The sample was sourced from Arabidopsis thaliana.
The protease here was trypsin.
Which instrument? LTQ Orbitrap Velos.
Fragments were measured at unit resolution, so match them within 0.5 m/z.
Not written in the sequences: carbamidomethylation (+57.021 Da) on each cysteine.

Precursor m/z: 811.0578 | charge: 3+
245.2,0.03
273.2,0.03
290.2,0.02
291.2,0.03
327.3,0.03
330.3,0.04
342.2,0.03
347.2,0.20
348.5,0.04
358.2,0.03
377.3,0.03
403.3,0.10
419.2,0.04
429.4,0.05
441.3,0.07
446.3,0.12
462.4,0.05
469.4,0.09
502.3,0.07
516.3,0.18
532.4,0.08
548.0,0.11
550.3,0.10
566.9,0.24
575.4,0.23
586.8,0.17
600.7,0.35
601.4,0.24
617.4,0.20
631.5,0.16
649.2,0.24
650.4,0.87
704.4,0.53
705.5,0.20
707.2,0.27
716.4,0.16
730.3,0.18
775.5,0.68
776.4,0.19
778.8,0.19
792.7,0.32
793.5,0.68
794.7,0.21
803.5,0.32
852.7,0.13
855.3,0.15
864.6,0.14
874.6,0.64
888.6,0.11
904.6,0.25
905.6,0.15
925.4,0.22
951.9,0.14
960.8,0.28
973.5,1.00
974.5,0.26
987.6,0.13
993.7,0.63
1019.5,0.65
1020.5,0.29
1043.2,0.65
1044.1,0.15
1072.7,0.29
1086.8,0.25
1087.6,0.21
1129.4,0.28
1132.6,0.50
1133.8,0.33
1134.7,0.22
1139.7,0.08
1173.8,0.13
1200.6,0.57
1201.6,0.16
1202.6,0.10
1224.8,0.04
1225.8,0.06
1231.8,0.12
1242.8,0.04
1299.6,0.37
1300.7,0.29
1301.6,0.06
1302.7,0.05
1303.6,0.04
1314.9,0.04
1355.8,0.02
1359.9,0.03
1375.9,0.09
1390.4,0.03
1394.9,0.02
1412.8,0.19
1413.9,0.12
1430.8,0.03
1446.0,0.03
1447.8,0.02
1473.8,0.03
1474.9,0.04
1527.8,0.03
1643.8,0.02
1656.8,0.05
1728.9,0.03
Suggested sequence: ITGFDEYM(ox)NLVLDEAEEVSIK
Certainty: very high
Modified residues: oxidation on M8
Calculated mass: 2430.1512 Da
Error: +0.1 ppm
Explained intensity: 61%
Cleavages seen: 13 of 20
Peak assignments:
y(3): 347.2
y(4): 446.3
y(5): 575.4
y(6): 704.4
y(7): 775.5
y(8): 904.6
y(9): 1019.5
y(10): 1132.6
y(10)++: 566.9
y(11): 1231.8
y(13)++: 730.3
y(14)++: 803.5
b(4): 419.2
b(8): 973.5
b(10): 1200.6
b(10)++: 600.7
b(11): 1299.6
b(11)++: 650.4
b(12): 1412.8
b(12)++: 707.2
b(13): 1527.8
b(14): 1656.8
b(15)++: 864.6
b(17)++: 993.7
b(18)++: 1043.2
b(19)++: 1086.8
y(3)-NH3: 330.3
y(4)-NH3: 429.4
b(5)-H2O: 516.3
y(6) iso1: 705.5
y(7) iso1: 776.4
y(8) iso1: 905.6
b(8) iso1: 974.5
y(9) iso1: 1020.5
y(10) iso1: 1133.8
b(10) iso1: 1201.6
b(11) iso1: 1300.7
b(12) iso1: 1413.9